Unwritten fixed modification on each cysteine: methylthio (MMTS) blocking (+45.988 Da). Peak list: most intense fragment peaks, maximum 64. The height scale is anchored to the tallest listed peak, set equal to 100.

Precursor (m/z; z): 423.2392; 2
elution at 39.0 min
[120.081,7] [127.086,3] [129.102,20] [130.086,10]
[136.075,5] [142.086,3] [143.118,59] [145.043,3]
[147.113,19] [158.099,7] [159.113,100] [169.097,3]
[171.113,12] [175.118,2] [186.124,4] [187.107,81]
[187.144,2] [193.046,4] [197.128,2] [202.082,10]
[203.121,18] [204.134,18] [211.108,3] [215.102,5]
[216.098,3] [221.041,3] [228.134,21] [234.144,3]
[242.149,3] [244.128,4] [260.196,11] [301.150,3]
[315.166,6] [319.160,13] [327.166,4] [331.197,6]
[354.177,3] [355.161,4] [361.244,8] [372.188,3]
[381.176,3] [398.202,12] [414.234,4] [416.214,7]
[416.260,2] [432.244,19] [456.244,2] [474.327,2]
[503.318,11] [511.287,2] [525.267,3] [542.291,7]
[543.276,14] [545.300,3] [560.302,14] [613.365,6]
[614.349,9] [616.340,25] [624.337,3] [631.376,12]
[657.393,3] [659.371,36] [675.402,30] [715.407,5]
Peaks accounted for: [(147.113, "y1 +K"), (204.134, "y2 +G"), (319.160, "y3 +D"), (432.244, "y4 +L"), (560.302, "y5 +Q"), (659.371, "y6 +V"), (187.107, "b2 +SV"), (414.234, "b4 +VQ"), (129.102, "y1-H2O"), (130.086, "y1-NH3"), (186.124, "y2-H2O"), (301.150, "y3-H2O"), (542.291, "y5-H2O"), (543.276, "y5-NH3"), (169.097, "b2-H2O"), (624.337, "b6-H2O"), (159.113, "a2"), (228.134, "internal VQ"), (242.149, "internal QL"), (456.244, "internal VQLD")]
Top candidate: SVVQLDGK, probability 99%
Mods: none; Chemical formula: C36H64N10O13; Error: -1.9 ppm; Explained intensity: 54%; Backbone bonds with an ion: 6 of 7; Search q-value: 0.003; Neutral mass: 844.464 Da; Cleavage: one end was not made by the enzyme; Residues the ladder does not order: S1-V2

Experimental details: Derived from Marchantia polymorpha. The peptides result from digestion with trypsin. Mass spectrometer Orbitrap Exploris 480, fragmentation HCD.